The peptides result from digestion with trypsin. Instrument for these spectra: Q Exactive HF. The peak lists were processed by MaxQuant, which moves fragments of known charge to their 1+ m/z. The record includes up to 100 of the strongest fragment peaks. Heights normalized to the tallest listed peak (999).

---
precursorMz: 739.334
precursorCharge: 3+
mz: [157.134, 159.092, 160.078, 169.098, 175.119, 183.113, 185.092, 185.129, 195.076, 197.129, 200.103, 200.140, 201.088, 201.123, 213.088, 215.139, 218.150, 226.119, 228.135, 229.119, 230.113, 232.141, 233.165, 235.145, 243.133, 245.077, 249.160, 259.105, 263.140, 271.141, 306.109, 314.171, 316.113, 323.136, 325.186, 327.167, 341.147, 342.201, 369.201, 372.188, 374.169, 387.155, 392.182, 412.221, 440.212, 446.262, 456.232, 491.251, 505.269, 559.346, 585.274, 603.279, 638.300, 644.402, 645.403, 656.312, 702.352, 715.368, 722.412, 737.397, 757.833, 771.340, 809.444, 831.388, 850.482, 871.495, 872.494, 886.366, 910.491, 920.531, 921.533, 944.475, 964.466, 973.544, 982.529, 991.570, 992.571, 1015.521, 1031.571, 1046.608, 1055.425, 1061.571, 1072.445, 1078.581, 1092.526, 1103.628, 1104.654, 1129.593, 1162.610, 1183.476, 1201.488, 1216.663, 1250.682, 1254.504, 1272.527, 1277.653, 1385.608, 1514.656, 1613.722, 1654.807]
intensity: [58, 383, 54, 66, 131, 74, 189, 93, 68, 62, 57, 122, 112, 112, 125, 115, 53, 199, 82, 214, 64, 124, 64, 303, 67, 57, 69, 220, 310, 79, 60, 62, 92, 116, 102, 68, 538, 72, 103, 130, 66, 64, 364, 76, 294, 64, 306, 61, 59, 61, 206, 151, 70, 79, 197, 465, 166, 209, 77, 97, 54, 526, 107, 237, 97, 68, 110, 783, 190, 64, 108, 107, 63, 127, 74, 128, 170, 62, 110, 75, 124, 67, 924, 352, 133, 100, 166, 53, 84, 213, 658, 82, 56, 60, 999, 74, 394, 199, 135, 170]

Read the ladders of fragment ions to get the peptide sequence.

With a charge of 3+, the precursor at m/z 739.334 amounts to 2214.980 Da as a neutral molecule.

Starting from water plus a proton (19.018), the y series reads from the C-terminus:
y1 175.119: +156.101 = R
y2 232.141: +57.022 = G
y3 369.201: +137.060 = H
y4 456.232: +87.031 = S
y5 585.274: +129.042 = E
y6 656.312: +71.038 = A
y7 771.340: +115.028 = D
y8 886.366: +115.026 = D
y9 1072.445: +186.079 = W
y10 1201.488: +129.043 = E
y11 1272.527: +71.039 = A
y12 1385.608: +113.081 = L/I
y13 1514.656: +129.048 = E
y14 1613.722: +99.066 = V
Step from the final y ion to the whole peptide (MH+): 602.27 = a gap of unknown composition

b ions: N-terminus first, starting mass one proton (1.007):
b2 213.088: +212.081 = maybe D + P; order not shown
b3 341.147: +128.059 = Q
b4 440.212: +99.065 = V
b5 603.279: +163.067 = Y
b6 702.352: +99.073 = V
b7 831.388: +129.036 = E
b8 944.475: +113.087 = L/I
b9 1015.521: +71.046 = A

From these steps alone: [212.081]QVYVELAEWDDAESHGR. Leu and Ile weigh the same, so both are written L.

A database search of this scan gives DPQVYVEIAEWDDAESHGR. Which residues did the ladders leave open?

DP accounts for the 212.081 gap (calc. 212.080).
The peptide's calculated mass is 2214.982 Da.

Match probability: 0.98
Peak annotations:
y1 175.119
y2 232.141
y3 369.201
y4 456.232
y5 585.274
y6 656.312
y7 771.340
y8 886.366
y9 1072.445
y10 1201.488
y11 1272.527
y12 1385.608
y13 1514.656
y13^2+ 757.833
y14 1613.722
b2 213.088
b3 341.147
b4 440.212
b5 603.279
b6 702.352
b7 831.388
b8 944.475
b9 1015.521
y6-H2O 638.300
y9-NH3 1055.425
y10-H2O 1183.476
b2-H2O 195.076
b3-H2O 323.136
a2 185.092
a4 412.221
internal IA-CO 157.134
internal IA 185.129
internal QV-CO 200.140
internal AE 201.088
internal VE-CO 201.123
internal EI-CO 215.139
internal PQ 226.119
internal QV 228.135
internal VE 229.119
internal VY-CO 235.145
internal EI 243.133
internal VY 263.140
internal EIA 314.171
internal DAE 316.113
internal PQV 325.186
internal VEI 342.201
internal YVE-H2O 374.169
internal YVE 392.182
internal VYVE 491.251
internal YVEI 505.269
imm(W) 159.092